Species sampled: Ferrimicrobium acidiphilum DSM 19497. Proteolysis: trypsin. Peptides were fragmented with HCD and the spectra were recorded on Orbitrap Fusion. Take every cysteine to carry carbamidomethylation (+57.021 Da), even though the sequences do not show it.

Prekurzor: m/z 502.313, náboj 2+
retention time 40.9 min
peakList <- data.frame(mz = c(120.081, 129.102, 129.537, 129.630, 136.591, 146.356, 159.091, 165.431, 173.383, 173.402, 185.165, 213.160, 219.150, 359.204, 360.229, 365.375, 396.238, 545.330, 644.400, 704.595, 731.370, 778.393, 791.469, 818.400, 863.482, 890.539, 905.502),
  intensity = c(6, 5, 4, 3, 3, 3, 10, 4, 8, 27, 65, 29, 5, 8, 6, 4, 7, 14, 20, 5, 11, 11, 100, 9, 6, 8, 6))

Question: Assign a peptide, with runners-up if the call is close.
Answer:
1. LVFVGDLLK [0.99]

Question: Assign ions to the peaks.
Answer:
120.081,imm(F)
129.102,y1-H2O
185.165,a2
213.160,b2
360.229,b3
396.238,y7²⁺
545.330,y5
644.400,y6
791.469,y7
890.539,y8

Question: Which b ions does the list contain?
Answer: b2 and b3.

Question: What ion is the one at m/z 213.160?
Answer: m/z 213.160 is due to b2, that is, the first 2 residues (LV), charge 1+.

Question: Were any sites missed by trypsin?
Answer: No.